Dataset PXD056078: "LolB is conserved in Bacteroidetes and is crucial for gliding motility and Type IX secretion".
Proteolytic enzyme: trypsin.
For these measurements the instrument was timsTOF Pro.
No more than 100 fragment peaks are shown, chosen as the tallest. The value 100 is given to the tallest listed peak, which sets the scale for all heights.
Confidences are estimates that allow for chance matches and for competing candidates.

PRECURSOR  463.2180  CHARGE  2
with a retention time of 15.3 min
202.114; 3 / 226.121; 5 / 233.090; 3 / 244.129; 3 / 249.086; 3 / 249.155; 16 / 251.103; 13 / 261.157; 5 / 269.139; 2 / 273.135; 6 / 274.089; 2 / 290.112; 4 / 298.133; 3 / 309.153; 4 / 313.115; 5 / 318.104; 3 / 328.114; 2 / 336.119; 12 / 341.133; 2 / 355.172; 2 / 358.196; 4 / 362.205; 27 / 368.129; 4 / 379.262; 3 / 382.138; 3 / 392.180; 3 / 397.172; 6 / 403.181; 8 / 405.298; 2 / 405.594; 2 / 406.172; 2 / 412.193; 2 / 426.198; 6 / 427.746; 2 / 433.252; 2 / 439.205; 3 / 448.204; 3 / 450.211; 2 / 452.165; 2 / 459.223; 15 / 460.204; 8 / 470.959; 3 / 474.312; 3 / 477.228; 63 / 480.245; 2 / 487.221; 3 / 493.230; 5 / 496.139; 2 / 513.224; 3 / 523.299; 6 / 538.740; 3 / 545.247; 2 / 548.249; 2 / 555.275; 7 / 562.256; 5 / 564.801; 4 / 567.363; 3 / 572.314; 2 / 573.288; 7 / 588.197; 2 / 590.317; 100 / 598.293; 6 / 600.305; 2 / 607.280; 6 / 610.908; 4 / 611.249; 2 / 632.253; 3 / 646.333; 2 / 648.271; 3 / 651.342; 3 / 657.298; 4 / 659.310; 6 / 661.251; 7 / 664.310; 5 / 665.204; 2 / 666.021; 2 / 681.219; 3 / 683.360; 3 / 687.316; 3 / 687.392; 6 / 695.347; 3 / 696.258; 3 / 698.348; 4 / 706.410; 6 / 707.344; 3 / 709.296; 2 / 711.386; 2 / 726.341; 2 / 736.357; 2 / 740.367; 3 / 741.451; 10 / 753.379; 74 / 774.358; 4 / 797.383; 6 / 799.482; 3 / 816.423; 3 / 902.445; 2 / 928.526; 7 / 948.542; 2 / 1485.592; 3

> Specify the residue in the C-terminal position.
Lysine (K)

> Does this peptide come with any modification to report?
No.

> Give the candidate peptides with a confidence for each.
GDYLDTNK
P(correct): 0.99

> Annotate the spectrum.
- 244.129: y2-17
- 261.157: y2
- 336.119: b3
- 362.205: y3
- 392.180: internal-DYL
- 426.198: y7-17^2
- 459.223: y4-18
- 460.204: y4-17
- 477.228: y4
- 493.230: internal-YLDT
- 573.288: y5-17
- 590.317: y5
- 736.357: y6-17
- 753.379: y6

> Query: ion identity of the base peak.
m/z 590.317 is identified as y5, representing the last 5 residues (LDTNK), charge 1+.

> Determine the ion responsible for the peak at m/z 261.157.
m/z 261.157 represents y2, namely the last 2 residues (NK), charge 1+.